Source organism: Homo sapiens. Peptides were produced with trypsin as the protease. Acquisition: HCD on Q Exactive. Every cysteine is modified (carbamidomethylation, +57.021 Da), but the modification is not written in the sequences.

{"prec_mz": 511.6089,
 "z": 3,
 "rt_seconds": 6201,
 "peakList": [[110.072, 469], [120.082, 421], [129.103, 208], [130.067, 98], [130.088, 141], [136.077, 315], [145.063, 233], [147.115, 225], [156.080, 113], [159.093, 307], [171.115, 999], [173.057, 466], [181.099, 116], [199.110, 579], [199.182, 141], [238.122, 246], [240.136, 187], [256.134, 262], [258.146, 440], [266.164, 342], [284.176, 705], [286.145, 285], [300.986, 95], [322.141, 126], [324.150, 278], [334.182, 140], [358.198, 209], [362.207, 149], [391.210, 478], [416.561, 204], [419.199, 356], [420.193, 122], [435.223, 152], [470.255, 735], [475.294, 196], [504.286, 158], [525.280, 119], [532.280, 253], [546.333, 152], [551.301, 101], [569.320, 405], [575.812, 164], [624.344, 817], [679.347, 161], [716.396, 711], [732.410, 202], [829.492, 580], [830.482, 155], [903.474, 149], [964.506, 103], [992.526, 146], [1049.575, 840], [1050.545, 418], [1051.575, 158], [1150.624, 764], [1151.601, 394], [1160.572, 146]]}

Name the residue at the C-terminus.
Residue: lysine (K).

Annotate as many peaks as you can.
110.072 = Imm-H; 120.082 = Imm-F; 129.103 = y1-H2O; 130.088 = y1-NH3; 136.077 = Imm-Y; 145.063 = a2; 147.115 = y1; 159.093 = Imm-W; 171.115 = internal GL; 173.057 = b2; 181.099 = internal PT-H2O; 199.110 = internal PT; 238.122 = internal PTG-H2O; 256.134 = internal PTG; 258.146 = a3; 266.164 = y2-H2O; 284.176 = y2; 286.145 = b3; 322.141 = internal TGY; 324.150 = internal WH; 334.182 = internal GYL; 416.561 = y10³⁺; 419.199 = internal PTGY; 470.255 = y3; 525.280 = y8²⁺; 532.280 = internal PTGYL; 569.320 = y4; 575.812 = y9²⁺; 624.344 = y10²⁺; 716.396 = y5; 829.492 = y6; 964.506 = b9; 992.526 = y7; 1049.575 = y8; 1150.624 = y9

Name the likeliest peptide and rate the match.
1. DGLPTGYLFVWHK [0.99]